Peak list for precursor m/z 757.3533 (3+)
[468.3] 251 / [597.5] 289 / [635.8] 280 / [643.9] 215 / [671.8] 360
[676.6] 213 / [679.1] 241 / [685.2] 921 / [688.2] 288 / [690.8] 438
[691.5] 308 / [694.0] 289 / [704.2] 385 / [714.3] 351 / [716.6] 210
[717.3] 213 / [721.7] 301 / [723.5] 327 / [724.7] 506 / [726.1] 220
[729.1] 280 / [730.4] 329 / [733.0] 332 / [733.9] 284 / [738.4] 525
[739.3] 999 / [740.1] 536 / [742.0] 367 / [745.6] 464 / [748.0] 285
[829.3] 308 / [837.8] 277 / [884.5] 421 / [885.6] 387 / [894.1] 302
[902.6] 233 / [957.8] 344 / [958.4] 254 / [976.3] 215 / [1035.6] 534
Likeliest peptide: AEGVKEHAGPHSSVSAEEFC(pam)K
Probability correct: 70%
Observed mass: 2269.038 Da
Peak annotations:
y_3+: 468.3
y_7+: 884.5
y_13++: 724.7
y_15++: 829.3
y_17++: 957.8
y_18+++: 671.8
y_19++: 1035.6
y_19+++: 690.8
b_14++: 694.0
b_17++: 837.8
b_10-H2O+: 958.4
y_4+ or b_6-NH3+: 597.5

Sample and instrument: Species sampled: Mus musculus. Digested with trypsin. Data acquired on LTQ Orbitrap. Fragment tolerance: 0.5 m/z.